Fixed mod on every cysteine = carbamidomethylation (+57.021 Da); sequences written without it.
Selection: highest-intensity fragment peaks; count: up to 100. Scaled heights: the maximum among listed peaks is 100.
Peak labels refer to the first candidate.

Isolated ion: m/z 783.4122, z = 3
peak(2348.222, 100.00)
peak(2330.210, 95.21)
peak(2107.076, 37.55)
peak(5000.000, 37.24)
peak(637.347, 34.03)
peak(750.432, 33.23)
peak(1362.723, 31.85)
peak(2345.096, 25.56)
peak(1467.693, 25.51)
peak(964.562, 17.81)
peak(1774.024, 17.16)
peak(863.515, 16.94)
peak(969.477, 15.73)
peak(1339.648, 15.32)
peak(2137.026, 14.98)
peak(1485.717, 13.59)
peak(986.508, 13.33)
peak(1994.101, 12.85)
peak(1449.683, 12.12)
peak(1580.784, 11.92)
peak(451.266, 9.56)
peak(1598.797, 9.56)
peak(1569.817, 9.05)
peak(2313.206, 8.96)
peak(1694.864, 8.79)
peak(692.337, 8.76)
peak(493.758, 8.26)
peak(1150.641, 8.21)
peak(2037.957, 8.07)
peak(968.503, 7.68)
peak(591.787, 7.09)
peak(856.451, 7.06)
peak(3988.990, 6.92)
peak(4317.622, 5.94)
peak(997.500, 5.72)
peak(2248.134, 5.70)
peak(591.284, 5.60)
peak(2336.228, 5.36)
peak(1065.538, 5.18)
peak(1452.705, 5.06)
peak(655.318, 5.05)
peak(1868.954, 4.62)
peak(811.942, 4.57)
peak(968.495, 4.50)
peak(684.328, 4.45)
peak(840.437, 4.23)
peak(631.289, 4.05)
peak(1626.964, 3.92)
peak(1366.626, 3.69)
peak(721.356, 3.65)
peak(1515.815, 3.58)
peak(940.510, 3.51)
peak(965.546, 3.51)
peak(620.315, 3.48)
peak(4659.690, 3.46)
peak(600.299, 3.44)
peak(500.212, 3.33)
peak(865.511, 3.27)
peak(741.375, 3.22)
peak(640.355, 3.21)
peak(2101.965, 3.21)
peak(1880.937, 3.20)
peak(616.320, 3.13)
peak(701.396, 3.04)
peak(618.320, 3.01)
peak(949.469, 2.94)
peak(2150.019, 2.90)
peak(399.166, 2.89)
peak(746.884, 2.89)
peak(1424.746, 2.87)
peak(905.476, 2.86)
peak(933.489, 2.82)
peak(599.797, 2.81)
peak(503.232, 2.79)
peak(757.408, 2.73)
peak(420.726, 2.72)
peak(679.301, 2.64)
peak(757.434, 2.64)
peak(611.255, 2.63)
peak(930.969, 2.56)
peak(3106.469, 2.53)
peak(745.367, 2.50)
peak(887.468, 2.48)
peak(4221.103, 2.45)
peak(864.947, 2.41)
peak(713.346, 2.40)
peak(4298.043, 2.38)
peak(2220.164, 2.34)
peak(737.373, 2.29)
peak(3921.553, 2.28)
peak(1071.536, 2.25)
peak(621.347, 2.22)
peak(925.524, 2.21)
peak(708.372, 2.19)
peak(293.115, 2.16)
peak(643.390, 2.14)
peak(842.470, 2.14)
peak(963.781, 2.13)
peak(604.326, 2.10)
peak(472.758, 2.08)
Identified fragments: 399.166: internal-PDW, 420.726: b7-NH3++, 451.266: y3, 493.758: b8++, 500.212: internal-PDWT, 591.284: b10-NH3++, 591.787: b10-NH3++ 13C, 599.797: b10++, 600.299: b10++ 13C, 620.315: y4-NH3, 637.347: y4, 684.328: b11-NH3++, 741.375: b6-NH3, 750.432: y5, 840.437: b7-NH3, 856.451: b14++, 863.515: y6, 964.562: y7, 968.495: b8-H2O, 969.477: b8-NH3, 986.508: b8, 997.500: y15++, 1150.641: y8, 1362.723: y10, 1467.693: b12-H2O, 1485.717: b12, 1580.784: b13-H2O, 1598.797: b13, 1694.864: b14-NH3, 1880.937: b15-NH3, 2107.076: y16, 2220.164: y17, 2348.222: prec
Rank 1: QIIEHHVEPDWTLLWYLR (confidence 0.99)
Mods: none | Mass error: +1.5 ppm | Matched intensity: 51% | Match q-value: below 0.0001 | Neutral mass: 2347.215 Da | Stretches of unproven order: E4-E8, P9-D10, Y16-R18

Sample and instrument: The sample comes from Adineta vaga. Experimental condition: material: whole animal soluble protein extract. The digest was prepared with trypsin. MS/MS acquired on timsTOF Pro.